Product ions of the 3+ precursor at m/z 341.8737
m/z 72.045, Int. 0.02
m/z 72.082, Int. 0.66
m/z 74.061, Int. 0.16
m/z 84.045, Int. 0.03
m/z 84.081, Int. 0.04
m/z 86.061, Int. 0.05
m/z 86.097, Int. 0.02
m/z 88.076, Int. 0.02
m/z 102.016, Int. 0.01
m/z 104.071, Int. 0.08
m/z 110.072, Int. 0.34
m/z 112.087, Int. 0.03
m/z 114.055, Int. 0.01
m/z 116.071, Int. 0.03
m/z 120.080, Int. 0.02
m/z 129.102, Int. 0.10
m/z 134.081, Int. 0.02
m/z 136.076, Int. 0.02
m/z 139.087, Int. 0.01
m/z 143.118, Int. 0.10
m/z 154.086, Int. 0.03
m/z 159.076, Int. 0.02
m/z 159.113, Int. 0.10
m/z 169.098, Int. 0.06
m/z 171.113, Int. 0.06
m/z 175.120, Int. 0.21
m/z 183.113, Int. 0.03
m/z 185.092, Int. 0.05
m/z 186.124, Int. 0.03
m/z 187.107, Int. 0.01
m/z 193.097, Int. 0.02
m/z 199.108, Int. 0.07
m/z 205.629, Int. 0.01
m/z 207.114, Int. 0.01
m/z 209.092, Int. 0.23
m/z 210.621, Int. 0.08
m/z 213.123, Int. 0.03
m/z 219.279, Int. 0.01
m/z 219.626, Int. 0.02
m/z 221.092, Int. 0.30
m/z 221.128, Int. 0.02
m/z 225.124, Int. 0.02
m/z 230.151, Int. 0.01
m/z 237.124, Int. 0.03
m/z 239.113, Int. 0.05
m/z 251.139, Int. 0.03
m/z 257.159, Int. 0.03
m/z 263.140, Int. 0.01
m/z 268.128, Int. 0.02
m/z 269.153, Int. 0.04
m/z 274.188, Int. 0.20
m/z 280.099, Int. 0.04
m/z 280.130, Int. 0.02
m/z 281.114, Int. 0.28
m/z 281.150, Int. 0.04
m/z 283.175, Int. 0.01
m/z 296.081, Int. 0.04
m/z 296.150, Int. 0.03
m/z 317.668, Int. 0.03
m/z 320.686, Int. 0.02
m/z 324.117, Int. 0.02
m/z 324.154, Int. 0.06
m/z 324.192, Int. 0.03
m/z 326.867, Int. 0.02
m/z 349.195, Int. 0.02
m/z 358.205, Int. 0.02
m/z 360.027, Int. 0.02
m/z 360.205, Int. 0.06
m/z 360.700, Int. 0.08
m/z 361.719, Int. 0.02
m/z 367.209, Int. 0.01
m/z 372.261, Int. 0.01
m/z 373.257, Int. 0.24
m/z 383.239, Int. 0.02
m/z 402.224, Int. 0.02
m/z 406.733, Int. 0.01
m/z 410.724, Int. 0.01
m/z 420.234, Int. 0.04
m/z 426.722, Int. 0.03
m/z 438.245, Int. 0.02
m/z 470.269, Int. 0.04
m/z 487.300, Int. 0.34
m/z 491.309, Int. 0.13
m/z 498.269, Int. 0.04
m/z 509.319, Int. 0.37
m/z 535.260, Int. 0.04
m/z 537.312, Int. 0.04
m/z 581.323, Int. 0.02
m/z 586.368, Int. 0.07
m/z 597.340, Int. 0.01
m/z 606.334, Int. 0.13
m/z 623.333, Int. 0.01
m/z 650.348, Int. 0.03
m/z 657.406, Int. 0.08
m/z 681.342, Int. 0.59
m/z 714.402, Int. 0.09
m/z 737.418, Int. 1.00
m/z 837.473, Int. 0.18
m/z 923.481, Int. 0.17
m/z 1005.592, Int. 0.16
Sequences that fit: {"HTKAVNVVR": "confident"}
Precursor mass error: +0.7 ppm | Share of listed intensity explained: 37% | From protein: Chromatin assembly factor 1 subunit B (CHAF1B, Q13112) | Taxon: Homo sapiens | Measured neutral mass: 1022.599 Da
What each peak is: 72.082 V immonium | 74.061 T immonium | 84.081 K-NH3 immonium | 110.072 H immonium | 112.087 R-NH3 immonium | 175.120 y1 | 210.621 b4-H2O²⁺ | 219.626 b4²⁺ | 239.113 b2 | 257.159 y2-NH3 | 274.188 y2 | 317.668 b6-NH3²⁺ | 349.195 b3-H2O | 367.209 b3 | 373.257 y3 | 420.234 b4-H2O | 438.245 b4 | 470.269 y4-NH3 | 487.300 y4 | 509.319 a5 | 537.312 b5 | 586.368 y5 | 657.406 y6

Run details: The sample was taken from Homo sapiens. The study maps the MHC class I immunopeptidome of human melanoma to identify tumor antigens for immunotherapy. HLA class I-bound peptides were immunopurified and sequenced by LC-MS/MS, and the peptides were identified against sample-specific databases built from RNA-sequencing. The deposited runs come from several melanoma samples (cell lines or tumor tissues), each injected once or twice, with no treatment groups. Experimental condition: extract: MHC class I immunoprecipitated peptides. Which protease was used? None; the peptides were measured undigested. Tandem mass spectra were obtained on orbitrap.